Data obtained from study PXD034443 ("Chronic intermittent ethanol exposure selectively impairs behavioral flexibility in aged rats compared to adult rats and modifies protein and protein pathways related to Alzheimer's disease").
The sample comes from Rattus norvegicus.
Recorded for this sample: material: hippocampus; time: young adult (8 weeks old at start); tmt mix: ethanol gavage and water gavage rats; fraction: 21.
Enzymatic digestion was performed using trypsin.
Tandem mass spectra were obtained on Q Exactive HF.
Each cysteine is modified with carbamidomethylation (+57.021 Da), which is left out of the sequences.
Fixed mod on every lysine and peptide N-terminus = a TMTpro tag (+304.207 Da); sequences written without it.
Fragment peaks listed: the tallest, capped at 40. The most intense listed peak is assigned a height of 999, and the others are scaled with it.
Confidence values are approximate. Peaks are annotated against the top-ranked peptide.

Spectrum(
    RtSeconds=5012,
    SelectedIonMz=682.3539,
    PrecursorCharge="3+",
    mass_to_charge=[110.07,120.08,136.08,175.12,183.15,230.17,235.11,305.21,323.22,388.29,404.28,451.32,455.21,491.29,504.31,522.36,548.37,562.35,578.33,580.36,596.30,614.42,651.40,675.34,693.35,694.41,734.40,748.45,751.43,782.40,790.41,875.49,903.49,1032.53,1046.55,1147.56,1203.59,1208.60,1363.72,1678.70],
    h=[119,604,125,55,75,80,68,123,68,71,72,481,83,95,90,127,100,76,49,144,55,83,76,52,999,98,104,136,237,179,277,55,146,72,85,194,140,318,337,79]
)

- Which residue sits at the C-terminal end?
  Lysine, i.e. K.

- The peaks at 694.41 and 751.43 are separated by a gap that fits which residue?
  They sit 57.02 apart, and that matches glycine (G) (residue mass 57.02).

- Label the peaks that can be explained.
  * 451.32 = y1 +K
* 580.36 = y2 +E
* 694.41 = y3 +N
* 751.43 = y4 +G
* 491.29 = b1 +W
* 578.33 = b2 +S
* 693.35 = b3 +D
* 790.41 = b4 +P
* 903.49 = b5 +L
* 1032.53 = b6 +E
* 1147.56 = b7 +D
* 562.35 = y2-H2O
* 734.40 = y4-NH3
* 675.34 = b3-H2O
* 875.49 = a5
* 455.21 = int. DPLE
* 120.08 = imm(F)
* 305.21 = tag ion

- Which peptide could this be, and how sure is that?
  WSDPLEDFGNEK [0.99]

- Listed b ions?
  b1, b2, b3, b4, b5, b6 and b7.

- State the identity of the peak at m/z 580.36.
  m/z 580.36 corresponds to y2, i.e. the last 2 residues (EK), charge 1+.

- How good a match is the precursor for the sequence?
  Theory gives m/z 682.3539; the error is then 0.0 ppm.

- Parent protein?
  Protein phosphatase 3 catalytic subunit alpha (Ppp3ca, P63329), residues 232 to 243.